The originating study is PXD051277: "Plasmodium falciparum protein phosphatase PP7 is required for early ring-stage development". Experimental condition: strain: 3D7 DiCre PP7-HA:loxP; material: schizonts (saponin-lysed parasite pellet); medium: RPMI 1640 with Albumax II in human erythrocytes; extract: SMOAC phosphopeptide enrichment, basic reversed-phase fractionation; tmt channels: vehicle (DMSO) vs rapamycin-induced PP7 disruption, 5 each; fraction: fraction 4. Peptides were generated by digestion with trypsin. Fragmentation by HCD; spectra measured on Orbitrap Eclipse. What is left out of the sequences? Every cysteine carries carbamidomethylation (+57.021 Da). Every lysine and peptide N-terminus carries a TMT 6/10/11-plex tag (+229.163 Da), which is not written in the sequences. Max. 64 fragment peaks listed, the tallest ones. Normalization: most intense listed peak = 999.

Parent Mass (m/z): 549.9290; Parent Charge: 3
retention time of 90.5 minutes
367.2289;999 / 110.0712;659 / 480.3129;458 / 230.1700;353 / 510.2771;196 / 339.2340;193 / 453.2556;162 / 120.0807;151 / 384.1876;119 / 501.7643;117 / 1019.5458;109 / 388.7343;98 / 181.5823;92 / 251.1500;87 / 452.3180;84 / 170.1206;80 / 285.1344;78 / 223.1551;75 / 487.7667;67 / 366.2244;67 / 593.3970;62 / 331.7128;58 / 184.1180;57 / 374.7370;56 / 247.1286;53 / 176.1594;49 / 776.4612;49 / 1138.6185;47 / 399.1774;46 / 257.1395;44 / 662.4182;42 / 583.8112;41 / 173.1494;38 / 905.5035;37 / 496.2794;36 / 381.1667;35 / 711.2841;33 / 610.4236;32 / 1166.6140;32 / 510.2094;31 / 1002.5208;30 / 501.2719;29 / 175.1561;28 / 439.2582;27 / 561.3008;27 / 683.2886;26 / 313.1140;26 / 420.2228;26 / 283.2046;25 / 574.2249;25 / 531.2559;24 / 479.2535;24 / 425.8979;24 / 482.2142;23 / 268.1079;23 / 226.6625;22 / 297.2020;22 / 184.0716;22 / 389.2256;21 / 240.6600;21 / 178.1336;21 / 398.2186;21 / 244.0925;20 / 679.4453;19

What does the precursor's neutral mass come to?
1646.765 Da, where the mass equals 3 times (m/z − 1.00728).

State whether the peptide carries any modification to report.
Yes. On the peptide: phosphorylation on S4.

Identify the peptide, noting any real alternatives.
HILS(ph)NENFHID [very strong, 99%]

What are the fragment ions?
110.0712 Imm-H, 120.0807 Imm-F, 184.1180 b1^2, 223.1551 internal HI-28, 230.1700 tag ion, 240.6600 b2^2, 244.0925 internal NE, 247.1286 y2, 251.1500 internal HI, 257.1395 internal FH-28, 285.1344 internal FH, 297.2020 b3^2, 331.7128 b4-98^2, 339.2340 a1, 367.2289 b1, 384.1876 y3, 388.7343 b5-98^2, 398.2186 internal FHI, 399.1774 internal NFH, 452.3180 a2, 453.2556 b6-98^2, 480.3129 b2, 510.2771 b7-98^2, 531.2559 y4, 583.8112 b8-98^2, 593.3970 b3, 662.4182 b4-98, 776.4612 b5-98, 905.5035 b6-98, 1019.5458 b7-98, 1166.6140 b8-98

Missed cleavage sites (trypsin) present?
No site was missed.

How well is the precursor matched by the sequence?
The computed m/z is 549.9292; the error is therefore -0.3 ppm.